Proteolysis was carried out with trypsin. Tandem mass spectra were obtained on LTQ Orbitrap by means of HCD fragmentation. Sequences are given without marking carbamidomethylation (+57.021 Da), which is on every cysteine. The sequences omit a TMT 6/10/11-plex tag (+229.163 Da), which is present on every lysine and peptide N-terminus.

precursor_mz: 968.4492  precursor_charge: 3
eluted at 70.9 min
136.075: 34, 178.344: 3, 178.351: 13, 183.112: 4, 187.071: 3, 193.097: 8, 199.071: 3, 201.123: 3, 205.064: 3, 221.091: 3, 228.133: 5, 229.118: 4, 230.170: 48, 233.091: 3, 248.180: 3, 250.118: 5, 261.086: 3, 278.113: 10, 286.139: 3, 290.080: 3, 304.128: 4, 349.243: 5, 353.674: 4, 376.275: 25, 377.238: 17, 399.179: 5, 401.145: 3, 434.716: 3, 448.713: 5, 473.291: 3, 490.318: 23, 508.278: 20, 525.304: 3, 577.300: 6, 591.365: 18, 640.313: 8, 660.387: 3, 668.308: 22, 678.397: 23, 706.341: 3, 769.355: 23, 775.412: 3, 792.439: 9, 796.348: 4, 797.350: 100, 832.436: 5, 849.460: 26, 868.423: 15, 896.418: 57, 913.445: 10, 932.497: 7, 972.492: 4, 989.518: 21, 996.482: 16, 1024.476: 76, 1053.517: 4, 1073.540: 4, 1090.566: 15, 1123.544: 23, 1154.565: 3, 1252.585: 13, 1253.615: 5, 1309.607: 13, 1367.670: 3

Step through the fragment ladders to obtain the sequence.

The precursor has m/z 968.4492 and charge 3+, which gives a neutral mass of 2902.326 Da.

y ladder (C-terminus first), start = water + proton (19.018):
y1 376.275: +357.257 = K(+229.16)
y2 490.318: +114.043 = N
y3 591.365: +101.047 = T
y4 678.397: +87.032 = S
y5 792.439: +114.042 = N
y6 849.460: +57.021 = G
y8 1053.517: +204.057 = a gap (could be G + M(+15.99), in either order)
y9 1154.565: +101.048 = T
What is left from the last y ion to MH+: 1748.77 = a gap, not read here

b series, reading in from the N-terminus, initial value a proton (1.007):
b1 377.238: +376.231 = F with the terminal +229.16
b2 508.278: +131.040 = M
b3 668.308: +160.030 = C(+57.02)
b4 797.350: +129.042 = E
b5 896.418: +99.068 = V
b6 1024.476: +128.058 = Q
b7 1123.544: +99.068 = V
b8 1252.585: +129.041 = E
b9 1309.607: +57.022 = G

Across the two ladders, b 1309.607 to the complement of y 1154.565: 440.17 = a gap, not read here

That gives FMCEVQVEG(440.17 Da)T(204.057 Da)GNSTNK; these steps do not settle the rest.

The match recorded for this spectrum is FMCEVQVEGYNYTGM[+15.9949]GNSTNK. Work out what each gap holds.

The gap of 440.17 is YNY, calculated 440.170.
The gap of 204.057 is GM[+15.9949], calculated 204.057.
Whole peptide: calculated 2902.334 Da, measured 2902.326.

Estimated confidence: near certain, 99%
Peak assignments:
136.075,imm(Y)
187.071,int(EG)
193.097,int(GY-CO)
201.123,int(EV-CO)
205.064,int(GM[+15.9949])
221.091,int(GY)
228.133,int(VQ)
229.118,int(EV)
230.170,intact tag
250.118,int(YN-CO)
278.113,int(YN)
286.139,int(VEG)
290.080,int(CE)
349.243,a1
376.275,y1
377.238,b1
473.291,y2-NH3
490.318,y2
508.278,b2
591.365,y3
640.313,a3
660.387,y4-H2O
668.308,b3
678.397,y4
769.355,a4
775.412,y5-NH3
792.439,y5
797.350,b4
832.436,y6-NH3
849.460,y6
868.423,a5
896.418,b5
932.497,y7-CH4SO
989.518,y8-CH4SO
996.482,a6
1024.476,b6
1053.517,y8
1090.566,y9-CH4SO
1123.544,b7
1154.565,y9
1252.585,b8
1309.607,b9
1367.670,y11-CH4SO